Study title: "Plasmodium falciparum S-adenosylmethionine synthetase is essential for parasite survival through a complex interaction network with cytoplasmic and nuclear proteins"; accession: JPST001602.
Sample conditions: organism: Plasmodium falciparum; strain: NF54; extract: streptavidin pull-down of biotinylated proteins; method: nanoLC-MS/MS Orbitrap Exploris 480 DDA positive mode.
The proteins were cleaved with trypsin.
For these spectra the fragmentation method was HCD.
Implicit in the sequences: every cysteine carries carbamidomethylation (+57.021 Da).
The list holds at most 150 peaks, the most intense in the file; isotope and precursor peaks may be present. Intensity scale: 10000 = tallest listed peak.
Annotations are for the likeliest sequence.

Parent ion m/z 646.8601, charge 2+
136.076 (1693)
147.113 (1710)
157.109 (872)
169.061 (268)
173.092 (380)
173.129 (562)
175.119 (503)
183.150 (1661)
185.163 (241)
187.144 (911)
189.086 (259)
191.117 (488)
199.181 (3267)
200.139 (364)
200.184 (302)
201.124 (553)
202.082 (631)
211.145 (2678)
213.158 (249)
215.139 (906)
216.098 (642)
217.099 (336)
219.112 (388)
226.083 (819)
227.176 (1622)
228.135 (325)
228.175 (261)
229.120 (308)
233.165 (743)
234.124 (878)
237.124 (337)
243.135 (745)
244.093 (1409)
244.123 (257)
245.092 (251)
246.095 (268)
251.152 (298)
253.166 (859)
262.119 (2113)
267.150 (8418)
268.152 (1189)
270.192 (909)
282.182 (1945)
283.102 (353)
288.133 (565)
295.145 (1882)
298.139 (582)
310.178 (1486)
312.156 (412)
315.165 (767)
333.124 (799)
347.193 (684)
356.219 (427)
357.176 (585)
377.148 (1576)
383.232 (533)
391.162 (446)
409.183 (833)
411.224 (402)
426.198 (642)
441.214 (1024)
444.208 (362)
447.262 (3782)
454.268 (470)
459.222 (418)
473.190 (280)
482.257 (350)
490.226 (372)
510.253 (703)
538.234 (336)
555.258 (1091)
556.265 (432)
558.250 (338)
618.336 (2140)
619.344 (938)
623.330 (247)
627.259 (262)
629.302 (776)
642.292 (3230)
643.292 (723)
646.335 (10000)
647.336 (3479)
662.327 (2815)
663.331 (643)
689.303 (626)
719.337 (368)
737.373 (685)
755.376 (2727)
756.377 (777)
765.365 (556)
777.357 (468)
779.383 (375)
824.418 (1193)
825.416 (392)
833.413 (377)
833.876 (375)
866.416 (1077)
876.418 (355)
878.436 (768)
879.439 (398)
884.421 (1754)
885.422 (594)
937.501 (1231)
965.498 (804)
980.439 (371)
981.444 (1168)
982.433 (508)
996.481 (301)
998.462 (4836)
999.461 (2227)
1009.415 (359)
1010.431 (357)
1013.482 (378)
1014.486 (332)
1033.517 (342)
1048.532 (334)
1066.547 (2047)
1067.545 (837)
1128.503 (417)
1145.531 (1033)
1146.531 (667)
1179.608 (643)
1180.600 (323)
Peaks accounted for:
y1 +K	147.113
y7	824.418
y8 +L	937.501
y9 +E	1066.547
b2 +LL	227.176
b3 +E	356.219
y9-H2O	1048.532
a2	199.181
a2 isotope	200.184
y7 isotope	825.416
y9 isotope	1067.545
Top candidate: LLELNSSLEFK
Certainty: probable, 90%
Chemical formula: C59H97N13O19; Calculated monoisotopic mass: 1291.7024 Da; Matched intensity: 11%; Bonds covered: 4 of 10; Precursor neutral mass: 1291.706 Da